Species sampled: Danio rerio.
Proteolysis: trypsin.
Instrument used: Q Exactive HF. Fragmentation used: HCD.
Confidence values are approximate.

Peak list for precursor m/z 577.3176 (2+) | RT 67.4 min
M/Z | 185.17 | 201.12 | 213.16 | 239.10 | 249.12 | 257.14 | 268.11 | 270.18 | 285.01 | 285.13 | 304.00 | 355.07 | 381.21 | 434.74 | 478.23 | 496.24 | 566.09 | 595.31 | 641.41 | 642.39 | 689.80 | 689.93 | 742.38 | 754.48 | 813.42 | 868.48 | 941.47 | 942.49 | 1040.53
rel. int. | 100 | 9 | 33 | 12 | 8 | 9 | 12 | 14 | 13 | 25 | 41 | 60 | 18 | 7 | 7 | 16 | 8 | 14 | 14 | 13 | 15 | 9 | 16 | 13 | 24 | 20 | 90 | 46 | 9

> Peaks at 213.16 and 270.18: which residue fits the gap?
The residue matching the gap of 57.02 is glycine (G), residue mass 57.02.

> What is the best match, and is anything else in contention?
LVGAAFVDYAK (prob. 0.99)

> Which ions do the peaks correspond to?
m/z 381.21: y3
m/z 496.24: y4
m/z 595.31: y5
m/z 742.38: y6
m/z 813.42: y7
m/z 941.47: y9
m/z 1040.53: y10
m/z 213.16: b2
m/z 270.18: b3
m/z 201.12: y2-NH3
m/z 478.23: y4-H2O
m/z 185.17: a2

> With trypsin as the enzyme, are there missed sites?
None were missed.